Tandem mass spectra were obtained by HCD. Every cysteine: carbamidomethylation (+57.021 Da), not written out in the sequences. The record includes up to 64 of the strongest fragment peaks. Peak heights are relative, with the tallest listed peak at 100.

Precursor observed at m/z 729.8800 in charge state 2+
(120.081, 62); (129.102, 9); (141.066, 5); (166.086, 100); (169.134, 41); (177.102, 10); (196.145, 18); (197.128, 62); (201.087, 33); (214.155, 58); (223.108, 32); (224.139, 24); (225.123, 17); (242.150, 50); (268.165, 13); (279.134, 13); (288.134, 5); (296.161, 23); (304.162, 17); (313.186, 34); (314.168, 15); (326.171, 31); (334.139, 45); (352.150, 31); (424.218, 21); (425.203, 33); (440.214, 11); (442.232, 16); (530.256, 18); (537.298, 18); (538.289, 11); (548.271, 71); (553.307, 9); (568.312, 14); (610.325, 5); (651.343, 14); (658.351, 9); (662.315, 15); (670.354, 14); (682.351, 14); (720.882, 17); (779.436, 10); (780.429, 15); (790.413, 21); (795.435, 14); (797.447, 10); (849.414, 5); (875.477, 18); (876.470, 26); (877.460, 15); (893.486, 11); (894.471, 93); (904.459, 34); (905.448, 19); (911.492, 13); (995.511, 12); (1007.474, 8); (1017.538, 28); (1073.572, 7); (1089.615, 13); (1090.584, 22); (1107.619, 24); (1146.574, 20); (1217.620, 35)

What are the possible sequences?
QLAELNKNPVEGF [0.99]

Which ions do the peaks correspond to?
120.081 is imm F, 166.086 is y1, 169.134 is int. PV-CO, 197.128 is int. PV, 201.087 is int. AE, 214.155 is a2, 223.108 is y2, 224.139 is b2-H2O, 225.123 is b2-NH3, 242.150 is b2, 296.161 is b3-NH3, 313.186 is b3, 314.168 is int. LAE, 326.171 is int. PVE, 334.139 is y3-H2O, 352.150 is y3, 424.218 is b4-H2O, 425.203 is b4-NH3, 440.214 is int. NPVE, 442.232 is b4, 530.256 is y5-H2O, 537.298 is b5-H2O, 538.289 is b5-NH3, 548.271 is y5, 610.325 is b11-NH3++, 651.343 is b6-H2O, 662.315 is y6, 720.882 is precursor-H2O++, 779.436 is b7-H2O, 780.429 is b7-NH3, 790.413 is y7, 797.447 is b7, 893.486 is b8-H2O, 894.471 is b8-NH3, 904.459 is y8, 911.492 is b8, 1017.538 is y9, 1089.615 is b10-H2O, 1090.584 is b10-NH3, 1107.619 is b10, 1146.574 is y10, 1217.620 is y11